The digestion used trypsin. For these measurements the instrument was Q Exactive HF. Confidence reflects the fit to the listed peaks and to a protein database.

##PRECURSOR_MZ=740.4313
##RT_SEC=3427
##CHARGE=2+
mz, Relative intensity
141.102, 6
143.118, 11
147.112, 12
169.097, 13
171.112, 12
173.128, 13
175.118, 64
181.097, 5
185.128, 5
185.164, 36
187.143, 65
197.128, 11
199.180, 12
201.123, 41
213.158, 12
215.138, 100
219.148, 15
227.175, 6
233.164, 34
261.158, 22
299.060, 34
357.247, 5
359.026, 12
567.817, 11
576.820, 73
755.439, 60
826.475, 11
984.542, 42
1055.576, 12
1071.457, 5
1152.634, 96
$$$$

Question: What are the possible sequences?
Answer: TILPAGTAPDVLVGR (prob. 0.99)

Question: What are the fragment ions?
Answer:
* 175.12 = y1
* 755.44 = y7
* 826.48 = y8
* 984.54 = y10
* 1055.58 = y11
* 1152.63 = y12
* 576.82 = y12++
* 215.14 = b2
* 567.82 = y12-H2O++
* 197.13 = b2-H2O
* 187.14 = a2
* 141.10 = int(PA-CO)
* 169.10 = int(PA)
* 185.16 = int(VL-CO)
* 199.18 = int(IL-CO)
* 213.16 = int(VL)
* 227.18 = int(IL)

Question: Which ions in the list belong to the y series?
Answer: y1, y7, y8, y10, y11 and y12.